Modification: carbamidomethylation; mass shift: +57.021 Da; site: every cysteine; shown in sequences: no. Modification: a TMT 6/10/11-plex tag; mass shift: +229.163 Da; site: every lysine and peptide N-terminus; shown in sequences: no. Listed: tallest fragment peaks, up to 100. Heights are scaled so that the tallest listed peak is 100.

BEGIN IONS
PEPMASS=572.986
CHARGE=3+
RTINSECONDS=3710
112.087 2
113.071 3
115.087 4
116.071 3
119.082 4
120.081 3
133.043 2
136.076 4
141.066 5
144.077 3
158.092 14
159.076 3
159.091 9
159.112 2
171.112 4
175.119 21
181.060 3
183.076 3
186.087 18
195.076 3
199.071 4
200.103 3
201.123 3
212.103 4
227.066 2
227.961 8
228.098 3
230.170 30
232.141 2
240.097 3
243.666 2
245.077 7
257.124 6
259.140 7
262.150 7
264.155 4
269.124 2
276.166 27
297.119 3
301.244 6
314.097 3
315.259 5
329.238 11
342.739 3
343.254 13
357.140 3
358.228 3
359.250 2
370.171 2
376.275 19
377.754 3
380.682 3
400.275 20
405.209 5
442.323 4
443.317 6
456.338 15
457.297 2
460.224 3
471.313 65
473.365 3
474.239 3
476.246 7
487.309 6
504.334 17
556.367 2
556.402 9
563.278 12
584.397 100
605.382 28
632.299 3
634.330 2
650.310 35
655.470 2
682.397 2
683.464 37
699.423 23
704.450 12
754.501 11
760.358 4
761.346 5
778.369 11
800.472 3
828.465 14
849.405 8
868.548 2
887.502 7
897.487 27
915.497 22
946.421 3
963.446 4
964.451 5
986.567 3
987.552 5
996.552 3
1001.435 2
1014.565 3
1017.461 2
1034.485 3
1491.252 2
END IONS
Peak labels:
* 112.087 = imm(R-NH3)
* 141.066 = internal SA-H2O
* 158.092 = y1-NH3
* 159.076 = internal SA
* 171.112 = internal VA
* 175.119 = y1
* 186.087 = internal AN
* 200.103 = internal AQ
* 230.170 = intact tag
* 257.124 = internal ANA
* 259.140 = y2-NH3
* 276.166 = y2
* 301.244 = a1
* 329.238 = b1
* 380.682 = y7-H2O++
* 400.275 = b2
* 405.209 = y3
* 443.317 = a3
* 471.313 = b3
* 476.246 = y4
* 556.402 = a4
* 563.278 = y5
* 584.397 = b4
* 632.299 = y6-H2O
* 650.310 = y6
* 655.470 = a5
* 683.464 = b5
* 754.501 = b6
* 760.358 = y7-H2O
* 761.346 = y7-NH3
* 778.369 = y7
* 849.405 = y8
* 868.548 = b7
* 946.421 = y9-NH3
* 963.446 = y9
* 964.451 = y9 isotope
* 1017.461 = y10-NH3
* 1034.485 = y10
Top hit: VAALVANAQSSAETR
Conf.: 0.99
Could also be: n/a
Calculated monoisotopic mass: 1715.9369 Da
Share of listed intensity explained: 58%
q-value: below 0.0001
Protein's organism: Drosophila melanogaster
Precursor neutral mass: 1715.936 Da
Order not fixed by the main ion series: none

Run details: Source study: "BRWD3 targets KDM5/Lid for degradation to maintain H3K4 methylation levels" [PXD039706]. Sample: Drosophila melanogaster. Recorded for this sample: material: embryos; time: 18-24 h after egg laying; extract: anti-HA immunoprecipitation; mixed conditions: BRWD3-HA IP and Oregon-R control IP, 3 replicates each. Enzyme used for proteolysis: trypsin. MS/MS on Orbitrap Fusion, fragmentation by HCD.